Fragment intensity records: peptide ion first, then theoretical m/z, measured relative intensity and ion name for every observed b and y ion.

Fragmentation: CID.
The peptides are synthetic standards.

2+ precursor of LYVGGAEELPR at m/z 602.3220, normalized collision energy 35
[175.12, 1] (y1)
[272.17, 41] (y2)
[277.15, 56] (b2)
[322.17, 1] (y5^2)
[376.22, 19] (b3)
[385.26, 17] (y3)
[386.20, 3] (y7^2)
[433.24, 7] (b4)
[464.25, 75] (y9^2)
[490.27, 5] (b5)
[514.30, 16] (y4)
[545.78, 11] (y10^2)
[561.30, 13] (b6)
[643.34, 27] (y5)
[690.35, 9] (b7)
[714.38, 13] (y6)
[771.40, 29] (y7)
[819.39, 11] (b8)
[828.42, 100] (y8)
[927.49, 96] (y9)
[932.47, 38] (b9)
[1029.53, 2] (b10)
[1090.55, 1] (y10)

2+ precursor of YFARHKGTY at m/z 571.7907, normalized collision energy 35
[182.08, 26] (y1)
[283.13, 26] (y2)
[303.16, 4] (y5^2)
[311.14, 17] (b2)
[338.17, 8] (b5^2)
[340.15, 4] (y3)
[402.22, 67] (b6^2)
[416.72, 5] (y7^2)
[430.73, 20] (b7^2)
[468.25, 12] (y4)
[481.25, 100] (b8^2)
[538.28, 17] (b4)
[605.30, 3] (y5)
[675.34, 67] (b5)
[803.43, 39] (b6)
[832.44, 42] (y7)
[961.50, 18] (b8)

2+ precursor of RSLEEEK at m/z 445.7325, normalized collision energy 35
[147.11, 16] (y1)
[244.14, 22] (b2)
[276.16, 44] (y2)
[308.16, 8] (b5^2)
[324.17, 22] (y5^2)
[357.22, 19] (b3)
[367.68, 95] (y6^2)
[372.68, 26] (b6^2)
[405.20, 44] (y3)
[486.27, 64] (b4)
[534.24, 9] (y4)
[615.31, 100] (b5)
[647.32, 9] (y5)
[734.36, 9] (y6)
[744.35, 47] (b6)

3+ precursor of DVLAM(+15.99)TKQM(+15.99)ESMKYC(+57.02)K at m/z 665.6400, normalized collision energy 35
[215.10, 10] (b2)
[307.14, 3] (y2)
[328.19, 9] (b3)
[365.17, 2] (y5^2)
[388.20, 4] (b7^2)
[399.22, 7] (b4)
[408.69, 7] (y6^2)
[452.23, 4] (b8^2)
[470.21, 12] (y3)
[473.21, 4] (y7^2)
[525.75, 4] (b9^2)
[546.26, 10] (b5)
[546.73, 10] (y8^2)
[590.27, 10] (b10^2)
[598.30, 14] (y4)
[610.76, 12] (y9^2)
[633.79, 100] (b11^2)
[647.31, 79] (b6)
[674.81, 7] (y10^2)
[699.31, 8] (b12^2)
[725.33, 30] (y11^2)
[729.34, 14] (y5)
[763.36, 5] (b13^2)
[775.40, 8] (b7)
[798.85, 56] (y12^2)
[816.37, 13] (y6)
[834.37, 85] (y13^2)
[890.91, 65] (y14^2)
[903.46, 8] (b8)
[924.90, 29] (b15^2)
[940.44, 6] (y15^2)
[945.42, 11] (y7)
[1050.50, 2] (b9)
[1092.45, 2] (y8)
[1179.54, 2] (b10)
[1220.51, 1] (y9)
[1266.57, 1] (b11)
[1348.61, 1] (y10)
[1397.61, 1] (b12)

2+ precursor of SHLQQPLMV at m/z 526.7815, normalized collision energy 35
[225.10, 1] (b2)
[249.13, 10] (y2)
[338.18, 1] (b3)
[346.18, 1] (b6^2)
[362.21, 1] (y3)
[402.72, 6] (b7^2)
[459.26, 30] (y4)
[466.24, 4] (b4)
[468.24, 100] (b8^2)
[483.27, 1] (y8^2)
[587.32, 3] (y5)
[594.30, 22] (b5)
[691.35, 1] (b6)
[715.38, 1] (y6)
[804.44, 20] (b7)
[828.46, 1] (y7)
[935.48, 6] (b8)
[965.52, 1] (y8)

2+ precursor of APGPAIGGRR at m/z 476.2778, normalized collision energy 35
[169.10, 7] (b2)
[175.12, 18] (y1)
[226.12, 5] (b3)
[279.68, 2] (y5^2)
[315.20, 2] (y6^2)
[323.17, 5] (b4)
[331.22, 2] (y2)
[363.72, 50] (y7^2)
[388.24, 2] (y3)
[389.22, 2] (b9^2)
[392.23, 100] (y8^2)
[394.21, 5] (b5)
[440.76, 60] (y9^2)
[445.26, 28] (y4)
[507.29, 7] (b6)
[558.35, 8] (y5)
[564.31, 2] (b7)
[621.34, 1] (b8)
[629.38, 3] (y6)
[726.44, 7] (y7)
[777.44, 26] (b9)
[783.46, 11] (y8)
[880.51, 1] (y9)

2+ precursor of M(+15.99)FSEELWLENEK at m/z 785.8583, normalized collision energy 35
[276.16, 2] (y2)
[295.11, 22] (b2)
[382.14, 7] (b3)
[390.20, 32] (y3)
[466.25, 1] (y7^2)
[511.19, 5] (b4)
[519.24, 53] (y4)
[530.77, 2] (y8^2)
[595.29, 1] (y9^2)
[632.33, 96] (y5)
[638.81, 2] (y10^2)
[640.23, 20] (b5)
[753.31, 69] (b6)
[818.40, 100] (y6)
[931.49, 40] (y7)
[939.39, 42] (b7)
[1052.48, 35] (b8)
[1060.53, 31] (y8)
[1181.52, 31] (b9)
[1189.57, 32] (y9)
[1276.61, 55] (y10)
[1295.56, 5] (b10)
[1423.67, 2] (y11)
[1424.60, 8] (b11)

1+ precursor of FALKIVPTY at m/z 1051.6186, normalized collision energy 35
[332.20, 2] (b3)
[380.18, 1] (y3)
[460.29, 6] (b4)
[479.25, 1] (y4)
[573.38, 19] (b5)
[592.33, 1] (y5)
[672.44, 100] (b6)
[720.43, 2] (y6)
[769.50, 3] (b7)
[833.51, 2] (y7)
[870.54, 7] (b8)
[904.55, 1] (y8)

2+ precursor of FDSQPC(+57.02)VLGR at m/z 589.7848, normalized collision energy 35
[175.12, 1] (y1)
[232.14, 6] (y2)
[263.10, 10] (b2)
[302.67, 1] (y5^2)
[345.22, 9] (y3)
[350.13, 4] (b3)
[351.19, 5] (y6^2)
[415.22, 1] (y7^2)
[444.29, 3] (y4)
[458.74, 11] (y8^2)
[478.19, 18] (b4)
[516.25, 1] (y9^2)
[575.25, 1] (b5)
[604.32, 3] (y5)
[701.38, 100] (y6)
[735.28, 1] (b6)
[829.43, 3] (y7)
[834.35, 5] (b7)
[916.47, 10] (y8)
[947.43, 5] (b8)
[1004.45, 1] (b9)
[1031.49, 1] (y9)